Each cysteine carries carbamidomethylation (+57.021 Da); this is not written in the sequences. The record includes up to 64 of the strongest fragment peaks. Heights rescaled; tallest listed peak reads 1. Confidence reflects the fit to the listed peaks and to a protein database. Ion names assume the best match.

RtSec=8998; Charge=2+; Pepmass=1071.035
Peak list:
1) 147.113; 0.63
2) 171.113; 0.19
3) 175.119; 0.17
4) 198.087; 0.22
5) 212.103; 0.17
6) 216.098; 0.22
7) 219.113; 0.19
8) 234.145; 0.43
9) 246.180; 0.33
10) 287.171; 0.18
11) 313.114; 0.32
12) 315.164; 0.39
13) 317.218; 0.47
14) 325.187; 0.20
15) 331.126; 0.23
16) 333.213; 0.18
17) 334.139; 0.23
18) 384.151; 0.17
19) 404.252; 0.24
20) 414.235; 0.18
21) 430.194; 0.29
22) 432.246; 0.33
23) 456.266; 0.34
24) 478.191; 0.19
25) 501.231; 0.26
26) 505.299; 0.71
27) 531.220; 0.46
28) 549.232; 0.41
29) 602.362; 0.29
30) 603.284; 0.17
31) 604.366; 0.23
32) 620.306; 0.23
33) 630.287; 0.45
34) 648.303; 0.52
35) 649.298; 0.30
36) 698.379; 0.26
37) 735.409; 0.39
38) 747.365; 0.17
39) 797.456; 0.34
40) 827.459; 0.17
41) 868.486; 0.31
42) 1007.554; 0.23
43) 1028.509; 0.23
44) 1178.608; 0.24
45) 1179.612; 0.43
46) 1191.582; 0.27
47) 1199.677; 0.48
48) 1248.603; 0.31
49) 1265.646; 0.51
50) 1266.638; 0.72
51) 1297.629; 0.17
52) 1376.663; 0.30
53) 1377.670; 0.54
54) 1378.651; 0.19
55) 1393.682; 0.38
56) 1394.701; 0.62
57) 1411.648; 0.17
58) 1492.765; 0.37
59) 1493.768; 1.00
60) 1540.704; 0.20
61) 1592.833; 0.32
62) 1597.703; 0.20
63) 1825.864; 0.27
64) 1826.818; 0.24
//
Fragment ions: 147.11 y1, 234.15 y2, 333.21 y3, 404.25 y4, 505.30 y5, 604.37 y6, 735.41 y7, 1178.61 y12, 1265.65 y13, 1393.68 y14, 1492.77 y15, 219.11 b2, 334.14 b3, 478.19 b5, 549.23 b6, 648.30 b7, 747.37 b8, 1248.60 y13-17, 1376.66 y14-17, 531.22 b6-18, 630.29 b7-18, 620.31 a7, 198.09 internal-GSA-18, 216.10 internal-GSA, 315.16 internal-VQS, 331.13 internal-ADGS, 414.24 internal-VVQS, 1179.61 y12 iso1, 1377.67 y14-17 iso1, 1493.77 y15 iso1
Rank 1: FADGSAVVQSGDTAVMVTAVSK picked at isotope +1
How sure: probable, 90%
Other possibilities: none found
Molecular formula: C91H150N24O33S; Theoretical neutral mass: 2139.0518 Da; Backbone bonds with an ion: 15 of 21; Protein's organism: Homo sapiens; Observed mass: 2140.055 Da (M+1 peak); Order taken from the database: F1-A2, G4-S5, G11-V15

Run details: Sampled organism(s): Homo sapiens. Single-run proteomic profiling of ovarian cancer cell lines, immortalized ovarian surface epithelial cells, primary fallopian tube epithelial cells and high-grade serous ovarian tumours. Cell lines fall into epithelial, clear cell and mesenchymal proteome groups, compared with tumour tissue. Sample details: material: cell line; strain: COV318. The protease used was trypsin. The fragmentation method was HCD.